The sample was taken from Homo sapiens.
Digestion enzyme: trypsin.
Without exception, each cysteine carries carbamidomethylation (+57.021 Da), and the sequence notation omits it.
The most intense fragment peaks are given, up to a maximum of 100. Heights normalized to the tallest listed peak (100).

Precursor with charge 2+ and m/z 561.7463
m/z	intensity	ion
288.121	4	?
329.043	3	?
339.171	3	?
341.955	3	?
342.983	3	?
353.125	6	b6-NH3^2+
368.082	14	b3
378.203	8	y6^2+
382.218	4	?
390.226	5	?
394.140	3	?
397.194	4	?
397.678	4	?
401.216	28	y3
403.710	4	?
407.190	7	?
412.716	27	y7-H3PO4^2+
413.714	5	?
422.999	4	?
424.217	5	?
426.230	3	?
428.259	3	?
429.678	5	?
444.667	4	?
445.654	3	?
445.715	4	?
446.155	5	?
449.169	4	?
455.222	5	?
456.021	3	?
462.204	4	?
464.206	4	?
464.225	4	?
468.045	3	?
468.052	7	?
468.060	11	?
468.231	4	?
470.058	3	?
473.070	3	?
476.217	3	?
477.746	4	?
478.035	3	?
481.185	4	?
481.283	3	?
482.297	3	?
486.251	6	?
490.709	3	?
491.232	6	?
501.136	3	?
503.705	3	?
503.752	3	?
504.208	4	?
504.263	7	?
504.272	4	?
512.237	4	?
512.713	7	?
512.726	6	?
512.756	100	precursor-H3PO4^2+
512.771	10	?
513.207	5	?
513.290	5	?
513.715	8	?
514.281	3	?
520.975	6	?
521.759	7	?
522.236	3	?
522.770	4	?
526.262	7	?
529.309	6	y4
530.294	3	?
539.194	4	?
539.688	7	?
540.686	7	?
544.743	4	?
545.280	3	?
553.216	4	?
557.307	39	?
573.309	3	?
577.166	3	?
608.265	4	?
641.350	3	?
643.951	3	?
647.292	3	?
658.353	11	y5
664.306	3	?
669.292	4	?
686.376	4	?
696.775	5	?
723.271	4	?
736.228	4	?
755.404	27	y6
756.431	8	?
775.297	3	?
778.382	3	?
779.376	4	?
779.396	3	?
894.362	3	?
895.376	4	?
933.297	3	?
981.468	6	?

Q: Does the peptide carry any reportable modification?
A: Yes, namely phosphorylation on S3.

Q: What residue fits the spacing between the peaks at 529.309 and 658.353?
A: Gap of 129.044 observed, consistent with residue mass 129.043 for glutamate (E).

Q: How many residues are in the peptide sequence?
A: It contains 9 residues.

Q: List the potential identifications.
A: AES(ph)PEKPER
Reliability: 99%

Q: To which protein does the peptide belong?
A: Homeobox protein MSX-1 (MSX1, P28360), residues 134 to 142.

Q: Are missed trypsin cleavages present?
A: Missed cleavages: none.

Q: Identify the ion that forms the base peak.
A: m/z 512.756 is assigned as precursor-H3PO4^2+, that is, the whole peptide after loss of phosphoric acid.

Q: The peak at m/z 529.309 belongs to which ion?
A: The ion at m/z 529.309 is y4, corresponding to the last 4 residues (KPER), charge 1+.